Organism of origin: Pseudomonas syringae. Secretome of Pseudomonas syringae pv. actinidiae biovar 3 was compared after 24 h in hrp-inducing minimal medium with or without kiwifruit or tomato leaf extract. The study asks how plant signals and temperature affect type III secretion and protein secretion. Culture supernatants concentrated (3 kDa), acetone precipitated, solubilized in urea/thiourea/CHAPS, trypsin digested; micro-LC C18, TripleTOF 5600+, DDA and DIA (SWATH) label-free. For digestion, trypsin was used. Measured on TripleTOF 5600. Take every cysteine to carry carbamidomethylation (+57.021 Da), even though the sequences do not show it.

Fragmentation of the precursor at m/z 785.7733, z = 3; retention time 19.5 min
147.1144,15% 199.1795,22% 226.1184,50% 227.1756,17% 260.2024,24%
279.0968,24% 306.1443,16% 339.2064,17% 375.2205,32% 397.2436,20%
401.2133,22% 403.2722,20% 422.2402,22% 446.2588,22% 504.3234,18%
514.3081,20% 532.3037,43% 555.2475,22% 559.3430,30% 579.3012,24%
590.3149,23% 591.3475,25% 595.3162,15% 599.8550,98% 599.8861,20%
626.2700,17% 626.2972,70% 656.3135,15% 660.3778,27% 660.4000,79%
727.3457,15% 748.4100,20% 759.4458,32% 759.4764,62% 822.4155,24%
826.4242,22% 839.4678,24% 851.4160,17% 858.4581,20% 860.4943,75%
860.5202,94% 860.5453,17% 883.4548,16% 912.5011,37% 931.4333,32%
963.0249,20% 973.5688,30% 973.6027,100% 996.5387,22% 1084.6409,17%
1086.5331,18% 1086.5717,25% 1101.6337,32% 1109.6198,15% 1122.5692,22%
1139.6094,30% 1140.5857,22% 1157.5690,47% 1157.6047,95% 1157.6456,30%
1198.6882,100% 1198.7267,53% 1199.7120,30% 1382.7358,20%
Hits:
1. LLGFTPTQGGNAPQLTVTLADLK (99%)
Modified residues: none; Formula: C106H175N27O33; Intensity explained: 50%; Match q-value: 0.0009; Order taken from the database: G3-F4, P6-Q8, G9-N11, T16-V17, D21-L22
Peak identities: 147.1144 is y1, 199.1795 is a2, 226.1184 is internal PQ, 227.1756 is b2, 306.1443 is internal GFT, 375.2205 is y3, 422.2402 is y8-NH3^2, 446.2588 is y4, 514.3081 is b5-H2O, 532.3037 is b5, 559.3430 is y5, 591.3475 is y11-NH3^2, 599.8550 is y11^2, 660.4000 is y6, 858.4581 is b8, 860.5202 is y8, 912.5011 is y18^2, 963.0249 is y19^2, 973.6027 is y9, 1084.6409 is y10-NH3, 1086.5717 is b11, 1101.6337 is y10, 1140.5857 is b12-NH3, 1157.6047 is b12, 1198.6882 is y11